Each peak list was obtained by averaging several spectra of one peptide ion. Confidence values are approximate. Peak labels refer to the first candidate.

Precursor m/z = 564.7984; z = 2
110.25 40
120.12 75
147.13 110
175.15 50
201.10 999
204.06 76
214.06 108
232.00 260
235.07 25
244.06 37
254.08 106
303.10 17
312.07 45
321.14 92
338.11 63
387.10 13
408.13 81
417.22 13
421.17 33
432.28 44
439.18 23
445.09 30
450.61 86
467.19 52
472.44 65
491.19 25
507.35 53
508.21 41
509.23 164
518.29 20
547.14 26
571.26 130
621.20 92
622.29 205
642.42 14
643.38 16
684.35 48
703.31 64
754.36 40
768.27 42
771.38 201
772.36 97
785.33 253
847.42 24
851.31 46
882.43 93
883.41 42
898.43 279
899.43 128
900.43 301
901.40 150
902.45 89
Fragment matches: y1+ at 147.13 | y5+ at 571.26 | y6+ at 684.35 | y7+ at 771.38 | y8+ at 900.43 | y8++ at 450.61 | y9++ at 507.35 | b4+ at 445.09 | y8-H2O+ at 882.43 | a2+ at 201.10 | y7+ 13C at 772.36 | y8+ 13C at 901.40
Best match: DIESLHSLSK, 98%
Modifications: none; Matched intensity: 44%; Bond coverage: 6 of 9

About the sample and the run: The sample originates from Zea mays. MS/MS fragmentation: HCD. Fragment masses are of low resolution, good to about 0.5 m/z.